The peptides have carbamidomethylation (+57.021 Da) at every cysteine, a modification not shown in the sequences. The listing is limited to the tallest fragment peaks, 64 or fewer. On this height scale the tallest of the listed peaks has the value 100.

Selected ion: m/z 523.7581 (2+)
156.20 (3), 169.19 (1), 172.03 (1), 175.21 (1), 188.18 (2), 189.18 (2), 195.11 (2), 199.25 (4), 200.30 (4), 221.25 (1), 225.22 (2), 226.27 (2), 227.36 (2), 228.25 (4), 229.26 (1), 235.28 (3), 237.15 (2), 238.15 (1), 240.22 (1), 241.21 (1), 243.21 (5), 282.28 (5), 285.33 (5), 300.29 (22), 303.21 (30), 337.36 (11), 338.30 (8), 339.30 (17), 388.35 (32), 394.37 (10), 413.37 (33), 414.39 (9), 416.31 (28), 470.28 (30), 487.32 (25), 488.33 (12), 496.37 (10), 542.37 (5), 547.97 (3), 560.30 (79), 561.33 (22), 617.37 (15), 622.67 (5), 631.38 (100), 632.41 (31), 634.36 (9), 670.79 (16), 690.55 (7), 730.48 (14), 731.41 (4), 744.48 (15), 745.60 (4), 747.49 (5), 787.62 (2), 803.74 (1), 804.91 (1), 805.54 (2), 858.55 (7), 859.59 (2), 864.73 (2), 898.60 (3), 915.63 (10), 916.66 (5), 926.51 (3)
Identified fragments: 631.38 is y6, 560.30 is y5, 413.37 is y4, 388.35 is a4, 632.41 is y6 iso1, 303.21 is b3, 470.28 is b5-17, 416.31 is b4, 487.32 is b5, 561.33 is y5 iso1, 300.29 is y3, 617.37 is b6-17, 744.48 is y7, 730.48 is b7-17, 915.63 is y9, 414.39 is y4 iso1, 634.36 is b6, 858.55 is y8, 747.49 is b7, 285.33 is b3-18, 542.37 is y5-18, 916.66 is y9 iso1, 282.28 is y3-18, 243.21 is y2, 745.60 is y7 iso1, 731.41 is b7-17 iso1, 898.60 is y9-17, 156.20 is y1, 859.59 is y8 iso1, 189.18 is b2
Plausible peptides:
- MGNLAFLGSH (prob. 99%)
Modifications: none
Calculated monoisotopic mass: 1045.5015 Da
Precursor error: +0.1 ppm
Backbone bonds with an ion: 9 of 9
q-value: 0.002
Cleavage: one end was not made by the enzyme

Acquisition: Protease for the digest: trypsin. Data acquired on LTQ Orbitrap Velos. MS2 resolution: low (0.5 m/z tolerance).